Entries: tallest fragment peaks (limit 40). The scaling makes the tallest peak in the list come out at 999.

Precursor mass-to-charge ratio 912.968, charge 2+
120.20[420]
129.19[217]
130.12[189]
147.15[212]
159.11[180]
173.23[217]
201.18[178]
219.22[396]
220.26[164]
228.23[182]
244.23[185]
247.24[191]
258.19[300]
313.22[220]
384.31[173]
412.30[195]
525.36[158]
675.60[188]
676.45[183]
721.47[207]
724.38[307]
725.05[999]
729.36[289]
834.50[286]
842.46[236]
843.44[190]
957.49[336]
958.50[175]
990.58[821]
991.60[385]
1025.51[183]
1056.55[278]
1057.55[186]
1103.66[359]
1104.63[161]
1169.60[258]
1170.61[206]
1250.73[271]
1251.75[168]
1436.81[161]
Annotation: 120.20 = imm. F, 173.23 = a2, 201.18 = b2, 258.19 = b3, 721.47 = y6, 834.50 = y7, 990.58 = y9, 1103.66 = y10, 1104.63 = b11, 1250.73 = y11, 1251.75 = y11+i, 1436.81 = y13
Putative IDs:
- TVGMGEFIGVLNGVEFR, 0.99
PTMs: none
Elemental formula: C82H129N21O24S
Matched intensity: 33%
Bonds covered: 8 of 16
Measured neutral mass: 1823.921 Da

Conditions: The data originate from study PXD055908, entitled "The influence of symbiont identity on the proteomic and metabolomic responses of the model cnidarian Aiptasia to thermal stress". The sample derives from Exaiptasia diaphana. The study asks how the identity of the dinoflagellate symbiont (native Breviolum minutum versus non-native Symbiodinium microadriaticum or Durusdinium trenchii) shapes the host proteome and metabolome response of the anemone Aiptasia to heat stress. Inoculated anemones were kept at control temperature or ramped to 32 °C, with 5 replicate jars per symbiont and temperature, and the host fraction was analysed. Recorded for this sample: material: host tissue fraction (symbionts removed). The digest was prepared with trypsin. Fragmentation was carried out by HCD, with Orbitrap Fusion Lumos as the instrument. Fragments were measured at unit resolution, so match them within 0.5 m/z.